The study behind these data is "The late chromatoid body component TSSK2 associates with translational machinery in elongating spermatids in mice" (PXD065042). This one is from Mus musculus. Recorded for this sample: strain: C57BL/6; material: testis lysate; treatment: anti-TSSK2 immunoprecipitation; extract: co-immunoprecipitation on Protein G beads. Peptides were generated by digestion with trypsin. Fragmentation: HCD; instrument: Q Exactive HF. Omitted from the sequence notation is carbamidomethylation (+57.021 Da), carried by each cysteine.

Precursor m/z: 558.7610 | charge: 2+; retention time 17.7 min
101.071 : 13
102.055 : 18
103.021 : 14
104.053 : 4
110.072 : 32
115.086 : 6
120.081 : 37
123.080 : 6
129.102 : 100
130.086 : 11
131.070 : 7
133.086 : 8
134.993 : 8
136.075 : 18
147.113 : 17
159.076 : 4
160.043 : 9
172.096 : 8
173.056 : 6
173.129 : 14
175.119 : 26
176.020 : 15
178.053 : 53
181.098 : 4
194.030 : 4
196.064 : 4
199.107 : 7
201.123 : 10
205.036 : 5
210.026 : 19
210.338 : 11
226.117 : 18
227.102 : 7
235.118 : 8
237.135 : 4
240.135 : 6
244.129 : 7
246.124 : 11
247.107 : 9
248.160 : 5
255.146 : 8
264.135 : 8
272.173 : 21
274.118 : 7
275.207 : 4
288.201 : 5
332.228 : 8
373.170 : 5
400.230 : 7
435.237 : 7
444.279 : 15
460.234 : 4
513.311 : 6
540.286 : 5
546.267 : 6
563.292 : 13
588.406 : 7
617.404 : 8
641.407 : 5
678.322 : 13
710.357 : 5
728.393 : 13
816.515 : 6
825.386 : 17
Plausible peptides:
- QYFDQYPR [99%]
Precursor mass error: +3.4 ppm
Explained intensity: 25%
Bonds covered: 6 of 7
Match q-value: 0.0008
From protein: Tight junction protein 1 (Tjp1, P39447)
Location: 1189-1196
Organism: Mus musculus
Neutral mass: 1115.507 Da
Explained peaks:
a1	101.071
F immonium	120.081
Y immonium	136.075
y1	175.119
y2-NH3	255.146
a2	264.135
y2	272.173
b2-H2O	274.118
y3	435.237
y4-NH3	546.267
y4	563.292
y5	678.322
y6	825.386